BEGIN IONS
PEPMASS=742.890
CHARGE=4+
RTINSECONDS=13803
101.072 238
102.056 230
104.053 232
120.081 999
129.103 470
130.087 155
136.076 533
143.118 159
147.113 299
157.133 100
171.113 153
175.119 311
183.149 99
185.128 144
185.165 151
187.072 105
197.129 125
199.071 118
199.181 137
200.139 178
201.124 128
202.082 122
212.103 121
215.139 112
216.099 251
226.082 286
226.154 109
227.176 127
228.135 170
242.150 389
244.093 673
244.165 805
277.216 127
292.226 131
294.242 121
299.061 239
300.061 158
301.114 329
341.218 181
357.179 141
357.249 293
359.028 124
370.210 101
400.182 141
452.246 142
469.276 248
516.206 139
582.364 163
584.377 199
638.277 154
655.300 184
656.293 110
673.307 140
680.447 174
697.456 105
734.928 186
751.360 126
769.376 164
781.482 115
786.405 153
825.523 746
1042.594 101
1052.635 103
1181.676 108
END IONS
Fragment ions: y1 +K 147.113; y2 +P 244.165; y3 +L 357.249; y5 +QV 584.377; y6 +I 697.456; y8 +GA 825.523; y10 +NI 1052.635; y11 +E 1181.676; b2 +NE 244.093; b3 +G 301.114; b4 +V 400.182; b7 +SSV 673.307; b8 +L 786.405; y1-H2O 129.103; y1-NH3 130.087; y2-H2O 226.154; b2-H2O 226.082; b7-H2O 655.300; b7-NH3 656.293; b8-NH3 769.376; a2 216.099; LG-CO internal 143.118; AI-CO internal 157.133; LG internal 171.113; AI internal 185.128; EG internal 187.072; LL-CO internal 199.181; NI-CO internal 200.139; LL internal 227.176; NI internal 228.135; QL internal 242.150; IQV internal 341.218; DQL internal 357.179; GAIQ internal 370.210; imm Q 101.072; imm E 102.056; imm M 104.053
Shortlist:
* NEGVSSVLLGASN[Deamidated]ADQLMENIGAIQVLPK	40%
* NEGVSSVLLGASNADQ[Deamidated]LMENIGAIQVLPK	25%
* NEGVSSVLLGASNADQLMENIGAIQVLPK isolated at M+1	25%
Species: Homo sapiens | Precursor neutral mass: 2967.531 Da

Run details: Material from Homo sapiens was analysed. The sample: material: peripheral blood mononuclear cells; treatment: untreated control; extract: nuclear proteins; method: Q Exactive LC-MS/MS. Protease: trypsin. Fragmentation was done with HCD.